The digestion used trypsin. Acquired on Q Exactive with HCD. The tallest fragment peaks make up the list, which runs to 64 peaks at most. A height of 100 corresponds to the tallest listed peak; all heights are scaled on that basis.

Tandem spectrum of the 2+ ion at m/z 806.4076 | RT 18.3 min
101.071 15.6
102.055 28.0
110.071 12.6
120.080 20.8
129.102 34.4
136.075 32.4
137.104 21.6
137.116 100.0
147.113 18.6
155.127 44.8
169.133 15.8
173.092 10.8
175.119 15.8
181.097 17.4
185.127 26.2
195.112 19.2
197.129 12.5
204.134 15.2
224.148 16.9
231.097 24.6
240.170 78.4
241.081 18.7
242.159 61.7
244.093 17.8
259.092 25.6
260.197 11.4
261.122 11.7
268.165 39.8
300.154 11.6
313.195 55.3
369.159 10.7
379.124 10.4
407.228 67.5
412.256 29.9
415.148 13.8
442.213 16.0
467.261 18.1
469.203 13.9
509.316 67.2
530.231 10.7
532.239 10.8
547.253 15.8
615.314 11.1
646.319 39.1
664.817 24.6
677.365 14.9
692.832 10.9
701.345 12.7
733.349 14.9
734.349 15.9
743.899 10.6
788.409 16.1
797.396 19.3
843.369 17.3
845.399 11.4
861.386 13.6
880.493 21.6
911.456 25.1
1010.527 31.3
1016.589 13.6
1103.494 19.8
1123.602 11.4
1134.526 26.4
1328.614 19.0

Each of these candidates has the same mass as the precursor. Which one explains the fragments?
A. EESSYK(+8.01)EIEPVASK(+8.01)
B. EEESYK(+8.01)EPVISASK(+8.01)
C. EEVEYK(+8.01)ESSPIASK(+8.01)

Answer: A

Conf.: confident
Matched peaks: 137.116 is y1-H2O+; 509.316 is y5+; 242.159 is y2+; 313.195 is y3+; 155.127 is y1+; 268.165 is internal-PVA; 136.075 is imm Y; 102.055 is a1+; 259.092 is b2+; 231.097 is a2+; 880.493 is y8+; 1103.494 is b9+; 797.396 is precursor-H2O++; 241.081 is b2-H2O+; 843.369 is b7-H2O+; 224.148 is y2-H2O+; 677.365 is y12++; 415.148 is b4-H2O+; 1016.589 is y9+